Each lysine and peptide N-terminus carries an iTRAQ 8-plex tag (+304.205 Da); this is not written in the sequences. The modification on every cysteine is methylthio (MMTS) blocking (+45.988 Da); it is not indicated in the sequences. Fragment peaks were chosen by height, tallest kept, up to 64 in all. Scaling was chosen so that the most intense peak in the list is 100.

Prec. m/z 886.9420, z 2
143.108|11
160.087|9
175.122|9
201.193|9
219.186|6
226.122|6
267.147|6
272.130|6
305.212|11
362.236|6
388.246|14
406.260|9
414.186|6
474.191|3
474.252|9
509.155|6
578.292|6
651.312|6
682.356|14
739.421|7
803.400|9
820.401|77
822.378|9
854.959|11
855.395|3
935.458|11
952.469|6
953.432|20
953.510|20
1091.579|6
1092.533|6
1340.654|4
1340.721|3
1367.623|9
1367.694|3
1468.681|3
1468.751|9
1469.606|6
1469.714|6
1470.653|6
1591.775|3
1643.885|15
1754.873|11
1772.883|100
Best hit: TFEGVDPQTTSMR
Reliability: very likely
PTMs: only the fixed ones; Calculated monoisotopic mass: 1771.8718 Da; Error: -1.3 ppm; Bonds covered: 3 of 12; Species: Homo sapiens; Stretches of unproven order: F2-D6, P7-M12
Annotation: 175.122 is y1 | 820.401 is y7 | 1367.623 is y12 | 406.260 is b1 | 1772.883 is p | 305.212 is intact tag

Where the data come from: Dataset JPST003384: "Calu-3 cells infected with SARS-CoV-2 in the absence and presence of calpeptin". Source species: Homo sapiens. Recorded for this sample: strain: Calu-3; material: cells. The digest was prepared with trypsin. Mass spectrometer used: TripleTOF 5600.